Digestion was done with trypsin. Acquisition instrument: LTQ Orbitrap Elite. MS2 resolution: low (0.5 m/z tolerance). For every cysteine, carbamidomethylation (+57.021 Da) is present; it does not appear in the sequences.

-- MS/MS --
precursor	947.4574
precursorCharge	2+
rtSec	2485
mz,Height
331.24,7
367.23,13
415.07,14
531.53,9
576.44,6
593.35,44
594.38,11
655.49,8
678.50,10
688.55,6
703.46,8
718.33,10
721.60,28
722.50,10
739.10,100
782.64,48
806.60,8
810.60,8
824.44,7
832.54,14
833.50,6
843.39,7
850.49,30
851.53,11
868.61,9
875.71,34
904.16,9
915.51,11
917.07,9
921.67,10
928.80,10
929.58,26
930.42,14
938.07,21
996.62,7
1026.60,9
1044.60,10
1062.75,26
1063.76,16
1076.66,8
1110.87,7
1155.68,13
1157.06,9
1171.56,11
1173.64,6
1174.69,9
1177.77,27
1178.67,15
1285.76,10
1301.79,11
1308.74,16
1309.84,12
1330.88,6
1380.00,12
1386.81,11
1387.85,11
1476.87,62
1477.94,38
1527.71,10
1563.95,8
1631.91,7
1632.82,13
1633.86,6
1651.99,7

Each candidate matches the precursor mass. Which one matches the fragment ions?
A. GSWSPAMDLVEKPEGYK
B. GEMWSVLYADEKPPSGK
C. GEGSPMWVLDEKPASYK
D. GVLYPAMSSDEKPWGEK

A fits best. b and y ions matched: 20 for A, 1 for B, 3 for C and 1 for D.

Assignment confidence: 99%
Identified fragments: b3 (331.24) | y3 (367.23) | y5-NH3 (576.44) | y5 (593.35) | y5 13C (594.38) | y6-H2O (703.46) | y6 (721.60) | y6 13C (722.50) | y13 2+ (739.10) | y14 2+ (782.64) | b8 or y7-H2O (832.54) | y7 (850.49) | y7 13C (851.53) | y15 2+ (875.71) | b10-H2O (1026.60) | b10 (1044.60) | y9 (1062.75) | y9 13C (1063.76) | b11-H2O (1155.68) | b11 (1173.64) | y10 (1177.77) | y10 13C (1178.67) | b12 (1301.79) | y11 (1308.74) | y11 13C (1309.84) | y12 (1380.00) | y13 (1476.87) | y13 13C (1477.94) | b14 (1527.71) | y14 (1563.95)